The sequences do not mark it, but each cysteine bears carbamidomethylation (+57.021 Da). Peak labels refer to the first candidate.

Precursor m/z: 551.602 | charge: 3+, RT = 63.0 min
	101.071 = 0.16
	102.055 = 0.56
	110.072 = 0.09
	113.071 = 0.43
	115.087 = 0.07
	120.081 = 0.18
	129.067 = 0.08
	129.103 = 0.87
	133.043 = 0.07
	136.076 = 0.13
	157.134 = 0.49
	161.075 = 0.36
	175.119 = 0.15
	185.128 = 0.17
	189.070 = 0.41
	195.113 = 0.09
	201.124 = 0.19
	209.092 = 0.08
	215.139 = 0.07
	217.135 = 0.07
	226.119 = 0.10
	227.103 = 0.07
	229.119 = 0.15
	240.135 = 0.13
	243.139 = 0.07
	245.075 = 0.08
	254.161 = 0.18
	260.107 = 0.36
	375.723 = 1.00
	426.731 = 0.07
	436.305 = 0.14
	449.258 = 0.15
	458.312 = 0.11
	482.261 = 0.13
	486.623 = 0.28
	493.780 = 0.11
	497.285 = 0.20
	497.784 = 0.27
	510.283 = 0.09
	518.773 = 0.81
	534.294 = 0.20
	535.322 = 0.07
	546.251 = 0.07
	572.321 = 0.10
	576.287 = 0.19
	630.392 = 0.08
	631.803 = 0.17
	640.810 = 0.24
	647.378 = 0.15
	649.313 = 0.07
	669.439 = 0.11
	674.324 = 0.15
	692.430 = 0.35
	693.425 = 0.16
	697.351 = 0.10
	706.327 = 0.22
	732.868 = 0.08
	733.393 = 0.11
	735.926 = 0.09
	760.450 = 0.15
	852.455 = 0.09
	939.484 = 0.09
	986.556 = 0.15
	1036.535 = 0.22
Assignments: y9++ = 518.773, immonium E = 102.055, b2 = 189.070, a2 = 161.075, b3 = 260.107, y6 = 692.430, y11++ = 640.810, y9 = 1036.535, y10++ = 576.287, y11-H2O++ = 631.803, y4 = 458.312, y12++ = 697.351, y8 = 939.484, y7 = 852.455, immonium H = 110.072, y13++ = 732.868, immonium C(cam) = 133.043, y7++ = 426.731
Match: GMAIEDPSCPHGIRL, firm
Mods: only the fixed ones; Formula: C69H113N21O22S2; Theoretical neutral mass: 1651.7810 Da; Stretches of unproven order: G1-M2, P10-H11, G12-L15

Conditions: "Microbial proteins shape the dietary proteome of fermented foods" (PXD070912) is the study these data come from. Sample conditions: material: tempeh; extract: SDS lysate, S-Trap tryptic peptides. The proteins underwent trypsin digestion. Instrument = Orbitrap Exploris 480; fragmentation = HCD.